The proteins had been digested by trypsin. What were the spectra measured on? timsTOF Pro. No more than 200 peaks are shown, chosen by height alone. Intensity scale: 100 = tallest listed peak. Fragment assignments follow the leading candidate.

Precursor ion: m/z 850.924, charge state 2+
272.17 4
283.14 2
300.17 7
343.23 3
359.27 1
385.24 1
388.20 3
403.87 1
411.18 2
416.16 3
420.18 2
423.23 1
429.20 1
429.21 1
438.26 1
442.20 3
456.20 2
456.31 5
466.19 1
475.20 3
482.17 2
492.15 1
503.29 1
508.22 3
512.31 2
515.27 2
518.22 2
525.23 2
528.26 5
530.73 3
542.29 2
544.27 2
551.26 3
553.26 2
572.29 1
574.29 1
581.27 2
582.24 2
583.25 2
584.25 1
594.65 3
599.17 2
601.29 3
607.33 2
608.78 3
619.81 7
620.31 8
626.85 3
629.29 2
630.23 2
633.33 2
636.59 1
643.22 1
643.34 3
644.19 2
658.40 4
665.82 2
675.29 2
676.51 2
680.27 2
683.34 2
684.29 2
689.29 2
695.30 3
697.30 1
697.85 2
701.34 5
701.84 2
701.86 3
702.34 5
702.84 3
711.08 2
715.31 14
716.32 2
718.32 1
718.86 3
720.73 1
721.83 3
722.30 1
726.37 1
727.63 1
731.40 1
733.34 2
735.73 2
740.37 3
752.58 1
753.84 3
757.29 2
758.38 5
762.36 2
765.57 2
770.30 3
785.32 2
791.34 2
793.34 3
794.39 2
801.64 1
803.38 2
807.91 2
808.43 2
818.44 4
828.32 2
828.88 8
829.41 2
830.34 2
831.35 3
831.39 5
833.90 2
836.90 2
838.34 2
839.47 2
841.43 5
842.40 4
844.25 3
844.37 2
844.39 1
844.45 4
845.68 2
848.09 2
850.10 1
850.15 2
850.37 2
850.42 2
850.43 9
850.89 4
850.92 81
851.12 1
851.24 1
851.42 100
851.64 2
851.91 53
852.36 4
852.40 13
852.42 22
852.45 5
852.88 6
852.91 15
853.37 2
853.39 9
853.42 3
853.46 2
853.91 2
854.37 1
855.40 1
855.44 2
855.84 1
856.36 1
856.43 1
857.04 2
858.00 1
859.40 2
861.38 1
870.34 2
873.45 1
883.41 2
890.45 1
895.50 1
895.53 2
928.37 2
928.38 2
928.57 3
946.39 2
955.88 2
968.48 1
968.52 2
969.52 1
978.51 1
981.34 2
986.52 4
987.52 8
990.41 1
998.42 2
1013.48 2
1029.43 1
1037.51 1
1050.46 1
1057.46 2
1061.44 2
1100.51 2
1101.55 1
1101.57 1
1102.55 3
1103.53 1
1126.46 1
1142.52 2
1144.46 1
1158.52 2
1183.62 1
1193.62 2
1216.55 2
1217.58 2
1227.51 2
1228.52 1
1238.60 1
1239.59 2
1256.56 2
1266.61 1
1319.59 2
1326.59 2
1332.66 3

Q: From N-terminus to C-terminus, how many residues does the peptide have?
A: Peptide length = 14 residues.

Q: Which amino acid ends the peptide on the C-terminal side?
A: Residue: lysine (K).

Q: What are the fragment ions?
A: 456.31 -> y4, 658.40 -> y6 +TT, 818.44 -> y7 +C[Carbamidomethyl], 986.52 -> y9 +PA, 1101.55 -> y10 +D, 1238.60 -> y11 +H, 619.81 -> y11(2+), 701.34 -> y12(2+) +Y, 300.17 -> b2 +LW, 715.31 -> b5 +YHD, 883.41 -> b7 +PA, 442.20 -> b7(2+), 1144.46 -> b9 +C[Carbamidomethyl]T, 697.30 -> b5-H2O, 1126.46 -> b9-H2O, 1227.51 -> b10-H2O, 272.17 -> a2, 855.40 -> a7, 842.40 -> prec-NH3(2+), 850.92 -> prec(2+), 620.31 -> y11(2+)+i, 701.84 -> y12(2+)+i, 716.32 -> b5+i, 851.42 -> prec(2+)+i, 1228.52 -> b10-H2O+i

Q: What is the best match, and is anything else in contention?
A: LWYHDPAC[Carbamidomethyl]TTPVLK
Match confidence: near certain, 98%
Other candidates: nothing close